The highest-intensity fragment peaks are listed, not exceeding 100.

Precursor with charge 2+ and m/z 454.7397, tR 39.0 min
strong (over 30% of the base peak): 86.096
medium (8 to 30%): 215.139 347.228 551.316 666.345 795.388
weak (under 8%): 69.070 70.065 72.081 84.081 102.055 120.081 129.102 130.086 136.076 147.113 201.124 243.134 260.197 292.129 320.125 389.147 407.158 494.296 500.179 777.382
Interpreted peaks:
mz,ion
84.081,Imm-K-NH3
86.096,Imm-L/I
102.055,Imm-E
120.081,Imm-F
129.102,y1-H2O
130.086,y1-NH3
147.113,y1
201.124,internal SL
215.139,a2
243.134,b2
260.197,y2
292.129,internal GFS
320.125,internal DGF
347.228,y3
407.158,internal DGFS
494.296,y4
551.316,y5
666.345,y6
777.382,y7-H2O
795.388,y7
Call: IEDGFSLK
Confidence in the match: firm
Mods: none | Precursor mass error: -0.3 ppm | Backbone bonds with an ion: 7 of 7 | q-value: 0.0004 | Species: Homo sapiens | Measured neutral mass: 907.465 Da

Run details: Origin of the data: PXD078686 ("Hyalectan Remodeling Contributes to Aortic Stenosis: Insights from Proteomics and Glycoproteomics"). Derived from Homo sapiens. Human aortic valve leaflets from heart transplant donors (controls) and from patients with calcific aortic valve disease, the latter split into noncalcified and calcified regions, were profiled by extracellular matrix proteomics to study hyalectan remodelling. This dataset holds the guanidine hydrochloride (core matrisome) extracts. Sample conditions: material: aortic valve leaflet; extract: 4 M guanidine hydrochloride extract (core matrisome), deglycosylated. Proteins were digested with trypsin. The peptide ions were fragmented by HCD; the mass spectrometer was Q Exactive HF.